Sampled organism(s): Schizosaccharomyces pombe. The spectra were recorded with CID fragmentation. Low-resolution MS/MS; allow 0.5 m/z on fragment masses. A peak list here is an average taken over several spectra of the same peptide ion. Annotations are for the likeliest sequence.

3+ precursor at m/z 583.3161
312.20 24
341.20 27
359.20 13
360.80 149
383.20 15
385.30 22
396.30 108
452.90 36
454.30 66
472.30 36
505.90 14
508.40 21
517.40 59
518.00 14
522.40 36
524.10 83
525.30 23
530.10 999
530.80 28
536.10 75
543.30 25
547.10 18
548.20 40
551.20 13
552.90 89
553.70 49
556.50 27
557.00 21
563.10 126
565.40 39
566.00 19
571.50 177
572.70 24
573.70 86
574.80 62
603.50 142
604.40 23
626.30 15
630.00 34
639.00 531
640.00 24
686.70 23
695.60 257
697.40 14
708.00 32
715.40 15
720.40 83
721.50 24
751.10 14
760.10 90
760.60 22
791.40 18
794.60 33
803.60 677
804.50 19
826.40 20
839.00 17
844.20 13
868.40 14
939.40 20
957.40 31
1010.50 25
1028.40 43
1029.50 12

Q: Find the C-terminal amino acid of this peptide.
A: It is arginine (R).

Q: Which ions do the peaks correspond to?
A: 385.30 [y3], 522.40 [y4], 720.40 [y6], 360.80 [y6 2+], 396.30 [y7 2+], 452.90 [y8 2+], 517.40 [y9 2+], 552.90 [y10 2+], 603.50 [y11 2+], 639.00 [y12 2+], 695.60 [y13 2+], 760.10 [y14 2+], 803.60 [y15 2+], 472.30 [b5], 543.30 [b6], 715.40 [b8], 957.40 [b10], 1028.40 [b11], 563.10 [b12 2+], 530.10 [y15-H2O 3+], 341.20 [b4-H2O], 454.30 [b5-H2O], 826.40 [b9-H2O], 1010.50 [b11-H2O], 721.50 [y6 M+1], 1029.50 [b11 M+1]

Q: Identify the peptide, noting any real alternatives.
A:
* AASEIATAELAPTHPIR, high